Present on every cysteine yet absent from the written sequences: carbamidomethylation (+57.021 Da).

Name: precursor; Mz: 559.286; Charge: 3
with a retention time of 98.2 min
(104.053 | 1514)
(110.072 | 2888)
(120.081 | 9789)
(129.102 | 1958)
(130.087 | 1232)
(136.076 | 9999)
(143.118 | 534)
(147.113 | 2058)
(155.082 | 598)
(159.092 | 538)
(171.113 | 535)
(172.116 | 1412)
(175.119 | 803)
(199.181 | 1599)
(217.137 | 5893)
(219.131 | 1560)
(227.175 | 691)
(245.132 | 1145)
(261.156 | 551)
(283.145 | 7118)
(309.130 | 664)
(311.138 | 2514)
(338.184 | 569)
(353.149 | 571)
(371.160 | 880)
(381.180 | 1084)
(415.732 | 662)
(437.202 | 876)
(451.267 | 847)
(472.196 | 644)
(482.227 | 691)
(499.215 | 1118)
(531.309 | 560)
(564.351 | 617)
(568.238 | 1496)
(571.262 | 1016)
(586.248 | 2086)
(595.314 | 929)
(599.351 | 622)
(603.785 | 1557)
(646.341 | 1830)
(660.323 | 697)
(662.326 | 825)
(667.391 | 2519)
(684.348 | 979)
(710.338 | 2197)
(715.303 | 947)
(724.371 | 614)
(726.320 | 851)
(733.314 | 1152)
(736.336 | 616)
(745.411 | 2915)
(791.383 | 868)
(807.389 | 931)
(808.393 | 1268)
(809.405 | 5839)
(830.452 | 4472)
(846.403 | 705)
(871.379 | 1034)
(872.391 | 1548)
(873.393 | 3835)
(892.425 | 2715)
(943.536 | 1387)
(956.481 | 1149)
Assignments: y1 +K at 147.113, y6 at 667.391, y7 +Y at 830.452, y7²⁺ at 415.732, y8 +L at 943.536, b2 +PG at 155.082, b4 +SE at 371.160, b5 +Q at 499.215, b6 +S at 586.248, b7 +F at 733.314, b8 +L at 846.403, y1-H2O at 129.102, y1-NH3 at 130.087, b4-H2O at 353.149, b6-H2O at 568.238, b7-H2O at 715.303, GNH internal at 309.130, YGNH internal at 472.196, immonium H at 110.072, immonium F at 120.081, immonium Y at 136.076
Peptide: PGSEQSFLYGNHVLK
Assignment confidence: near certain, 99%
Theoretical neutral mass: 1674.8366 Da
Backbone bonds with an ion: 8 of 14
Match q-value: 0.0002
Protein: 60S ribosome subunit biogenesis protein NIP7 homolog (NIP7, A0A8V0Y567)
Protein's organism: Gallus gallus

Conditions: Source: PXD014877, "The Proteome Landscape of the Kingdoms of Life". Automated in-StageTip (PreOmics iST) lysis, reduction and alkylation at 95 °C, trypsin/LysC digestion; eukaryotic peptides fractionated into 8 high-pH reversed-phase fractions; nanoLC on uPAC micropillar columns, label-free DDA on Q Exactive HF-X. Sample conditions: organism: Gallus gallus; fraction: high-pH fraction 7. Digest: trypsin. Ions fragmented via HCD.